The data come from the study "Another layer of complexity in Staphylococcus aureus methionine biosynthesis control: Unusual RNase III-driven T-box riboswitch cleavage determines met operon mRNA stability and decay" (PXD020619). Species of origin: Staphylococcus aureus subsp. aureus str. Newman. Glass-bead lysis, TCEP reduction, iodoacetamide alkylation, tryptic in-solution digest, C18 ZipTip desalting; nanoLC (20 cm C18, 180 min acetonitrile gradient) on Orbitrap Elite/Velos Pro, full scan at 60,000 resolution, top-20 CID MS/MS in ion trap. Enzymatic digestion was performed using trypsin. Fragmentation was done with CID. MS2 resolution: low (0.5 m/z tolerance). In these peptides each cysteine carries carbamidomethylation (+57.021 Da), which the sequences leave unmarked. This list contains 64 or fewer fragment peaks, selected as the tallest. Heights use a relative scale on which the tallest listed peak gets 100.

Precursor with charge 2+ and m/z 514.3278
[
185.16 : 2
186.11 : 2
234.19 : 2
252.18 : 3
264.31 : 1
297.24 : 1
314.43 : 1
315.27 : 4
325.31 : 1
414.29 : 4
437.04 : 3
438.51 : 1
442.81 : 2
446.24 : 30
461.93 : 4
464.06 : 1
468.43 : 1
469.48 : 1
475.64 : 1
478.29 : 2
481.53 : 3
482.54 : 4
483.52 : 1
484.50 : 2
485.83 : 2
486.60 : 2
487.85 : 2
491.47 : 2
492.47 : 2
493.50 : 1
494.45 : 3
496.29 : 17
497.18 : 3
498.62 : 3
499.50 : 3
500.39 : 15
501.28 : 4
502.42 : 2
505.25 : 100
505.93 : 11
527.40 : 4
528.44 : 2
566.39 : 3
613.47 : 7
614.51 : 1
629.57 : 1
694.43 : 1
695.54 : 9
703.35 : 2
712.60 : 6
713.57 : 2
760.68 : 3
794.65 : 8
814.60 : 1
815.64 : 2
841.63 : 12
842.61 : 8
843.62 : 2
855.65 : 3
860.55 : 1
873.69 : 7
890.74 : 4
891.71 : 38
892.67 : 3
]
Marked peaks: y6 695.54, y7 +V 794.65, y8 +P 891.71, y8++ 446.24, b2 +K[+8.0142]P 234.19, b7 760.68, b3-H2O 315.27, b8-H2O 855.65, p-H2O++ 505.25, y8 isotope 892.67
ID: K[+8.0142]PVEQLGIK[+8.0142]
Confidence: 99%
PTMs: a heavy SILAC label on K1 and a heavy SILAC label on K9; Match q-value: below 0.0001; Protein match: Uncharacterized protein (NWMN_0860, A0A0H3K7T7); Position in protein: 149-157; Order not shown by the fragments: E4-G7, I8-K9